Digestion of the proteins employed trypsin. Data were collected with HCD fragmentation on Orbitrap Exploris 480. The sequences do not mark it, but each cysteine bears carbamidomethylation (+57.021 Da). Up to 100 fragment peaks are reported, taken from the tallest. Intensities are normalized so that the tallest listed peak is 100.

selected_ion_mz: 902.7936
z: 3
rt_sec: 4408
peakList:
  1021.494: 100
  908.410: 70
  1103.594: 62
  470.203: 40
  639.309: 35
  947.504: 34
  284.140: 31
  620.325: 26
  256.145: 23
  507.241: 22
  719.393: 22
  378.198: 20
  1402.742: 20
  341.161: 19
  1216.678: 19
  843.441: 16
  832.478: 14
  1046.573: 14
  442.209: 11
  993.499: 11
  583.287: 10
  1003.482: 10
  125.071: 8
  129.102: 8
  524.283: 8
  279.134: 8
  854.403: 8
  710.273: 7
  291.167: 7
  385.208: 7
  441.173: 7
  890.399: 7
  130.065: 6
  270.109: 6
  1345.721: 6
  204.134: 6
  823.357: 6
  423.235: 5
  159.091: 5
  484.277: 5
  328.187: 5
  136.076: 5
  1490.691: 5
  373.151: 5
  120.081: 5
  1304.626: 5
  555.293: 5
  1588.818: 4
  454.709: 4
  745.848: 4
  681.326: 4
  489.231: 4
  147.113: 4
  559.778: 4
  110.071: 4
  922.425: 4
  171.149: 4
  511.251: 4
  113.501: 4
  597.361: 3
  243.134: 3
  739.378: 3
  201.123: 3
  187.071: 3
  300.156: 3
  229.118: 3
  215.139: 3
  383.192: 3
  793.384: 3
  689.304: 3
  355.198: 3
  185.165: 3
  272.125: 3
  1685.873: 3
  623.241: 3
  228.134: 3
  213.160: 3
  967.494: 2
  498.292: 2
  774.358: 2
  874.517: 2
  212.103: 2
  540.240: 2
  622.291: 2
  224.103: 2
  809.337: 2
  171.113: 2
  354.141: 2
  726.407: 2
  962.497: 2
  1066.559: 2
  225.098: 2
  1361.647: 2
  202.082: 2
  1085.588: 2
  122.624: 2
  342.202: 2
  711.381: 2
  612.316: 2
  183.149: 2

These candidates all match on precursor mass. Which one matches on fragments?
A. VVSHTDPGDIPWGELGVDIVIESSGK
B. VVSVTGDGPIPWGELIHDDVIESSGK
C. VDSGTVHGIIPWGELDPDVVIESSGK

A - VVSHTDPGDIPWGELGVDIVIESSGK.

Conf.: 99%
What each peak is: Imm-H 110.071; y1-H2O 129.102; y1 147.113; Imm-W 159.091; int(LG) 171.113; a2 171.149; int(IV-CO) 185.165; int(GE) 187.071; int(DI-CO) 201.123; y2 204.134; int(IV) 213.160; int(EL-CO) 215.139; int(SH) 225.098; int(DI) 229.118; int(EL) 243.134; int(PW-CO) 256.145; int(DPG) 270.109; int(GVD) 272.125; int(PW) 284.140; y3 291.167; int(GEL) 300.156; int(VDI) 328.187; int(PWG) 341.161; int(VIE) 342.202; int(HTD) 354.141; int(WGE) 373.151; y4 378.198; int(PGDI) 383.192; int(LGVD) 385.208; b4 423.235; int(SHTD) 441.173; b9++ 454.709; int(PWGE) 470.203; y5-H2O 489.231; y5 507.241; b10++ 511.251; b5 524.283; b11++ 559.778; int(PWGEL) 583.287; y6 620.325; b6 639.309; b13++ 681.326; y7 719.393; b14++ 745.848; b8 793.384; y8 832.478; y16++ 843.441; b9-H2O 890.399; b9 908.410; y9 947.504; a10 993.499; b10-H2O 1003.482; b10 1021.494; y10 1046.573; y11-H2O 1085.588; y11 1103.594; y12 1216.678; b12 1304.626; y13 1345.721; b13 1361.647; y14 1402.742; b14 1490.691; y15 1588.818; y16 1685.873